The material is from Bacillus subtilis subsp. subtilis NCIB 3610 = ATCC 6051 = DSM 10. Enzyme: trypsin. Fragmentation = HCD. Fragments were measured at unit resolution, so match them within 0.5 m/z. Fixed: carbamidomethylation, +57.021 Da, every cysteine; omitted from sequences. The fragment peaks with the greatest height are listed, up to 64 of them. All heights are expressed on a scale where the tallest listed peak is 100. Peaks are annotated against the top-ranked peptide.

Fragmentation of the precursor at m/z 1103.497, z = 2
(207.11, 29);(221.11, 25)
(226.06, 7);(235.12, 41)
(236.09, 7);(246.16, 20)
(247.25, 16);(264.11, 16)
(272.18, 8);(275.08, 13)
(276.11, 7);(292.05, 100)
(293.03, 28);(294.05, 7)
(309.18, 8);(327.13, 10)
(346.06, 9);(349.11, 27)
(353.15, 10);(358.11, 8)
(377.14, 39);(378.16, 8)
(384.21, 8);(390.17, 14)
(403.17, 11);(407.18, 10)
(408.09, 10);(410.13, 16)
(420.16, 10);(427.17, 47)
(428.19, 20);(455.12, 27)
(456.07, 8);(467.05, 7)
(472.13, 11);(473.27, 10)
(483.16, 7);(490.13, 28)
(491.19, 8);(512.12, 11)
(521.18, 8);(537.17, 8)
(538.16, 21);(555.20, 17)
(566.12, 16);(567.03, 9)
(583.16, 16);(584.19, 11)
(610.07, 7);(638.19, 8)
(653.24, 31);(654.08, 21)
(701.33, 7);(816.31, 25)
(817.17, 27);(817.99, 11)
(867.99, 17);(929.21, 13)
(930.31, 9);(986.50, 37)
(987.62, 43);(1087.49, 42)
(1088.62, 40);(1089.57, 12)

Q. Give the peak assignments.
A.
| m/z | ion |
|---|---|
| 207.11 | a2 |
| 235.12 | b2 |
| 246.16 | y2 |
| 264.11 | a3 |
| 292.05 | b3 |
| 377.14 | y3 |
| 378.16 | y3 isotope |
| 427.17 | a4 |
| 455.12 | b4 |
| 456.07 | b4 isotope |
| 472.13 | y4-H2O |
| 490.13 | y4 |
| 491.19 | y4 isotope |
| 555.20 | a5 |
| 566.12 | b5-NH3 |
| 583.16 | b5 |
| 653.24 | y5 |
| 816.31 | y6 |
| 986.50 | y8 or y16^2 |
| 1087.49 | y9 |

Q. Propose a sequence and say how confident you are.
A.
- YAGYQYDEETGLYYLMAR (99%)